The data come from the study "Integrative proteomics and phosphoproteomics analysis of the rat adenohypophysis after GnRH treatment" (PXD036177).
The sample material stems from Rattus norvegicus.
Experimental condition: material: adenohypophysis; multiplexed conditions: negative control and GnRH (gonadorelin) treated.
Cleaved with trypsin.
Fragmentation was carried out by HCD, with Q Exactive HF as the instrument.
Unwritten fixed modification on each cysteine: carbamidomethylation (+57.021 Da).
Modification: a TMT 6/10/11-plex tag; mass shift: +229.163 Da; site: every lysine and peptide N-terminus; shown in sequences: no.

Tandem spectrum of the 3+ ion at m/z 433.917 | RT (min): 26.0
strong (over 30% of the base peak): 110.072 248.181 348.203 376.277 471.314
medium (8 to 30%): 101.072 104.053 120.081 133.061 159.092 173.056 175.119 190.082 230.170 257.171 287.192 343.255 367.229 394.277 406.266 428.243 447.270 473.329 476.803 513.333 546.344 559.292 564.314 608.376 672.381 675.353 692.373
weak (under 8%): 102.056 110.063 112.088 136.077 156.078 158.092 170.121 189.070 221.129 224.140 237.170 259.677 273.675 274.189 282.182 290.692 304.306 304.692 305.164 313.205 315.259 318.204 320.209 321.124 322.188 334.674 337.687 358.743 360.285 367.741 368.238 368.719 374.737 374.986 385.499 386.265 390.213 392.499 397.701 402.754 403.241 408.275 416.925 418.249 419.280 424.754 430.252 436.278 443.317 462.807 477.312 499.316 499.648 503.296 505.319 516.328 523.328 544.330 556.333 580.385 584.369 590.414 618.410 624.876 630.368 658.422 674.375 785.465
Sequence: LQHQELFR
Assignment confidence: 0.99
Mods: only the fixed ones
Bonds covered: 6 of 7
Observed mass: 1298.729 Da
Residues whose order the peaks leave open: E5-L6
Ions assigned: immonium Q (101.072), immonium E (102.056), immonium H (110.072), immonium R-NH3 (112.088), immonium F (120.081), y1-NH3+ (158.092), y1+ (175.119), tag ion (230.170), b3++ (304.692), y2-NH3+ (305.164), a1+ (315.259), y2+ (322.188), y5-H2O++ (337.687), b1+ (343.255), b4++ (368.719), y3-NH3+ (418.249), parent-NH3+++ (428.243), a2+ (443.317), b2+ (471.314), y4+ (564.314), b3+ (608.376), y5-NH3+ (675.353), y5+ (692.373)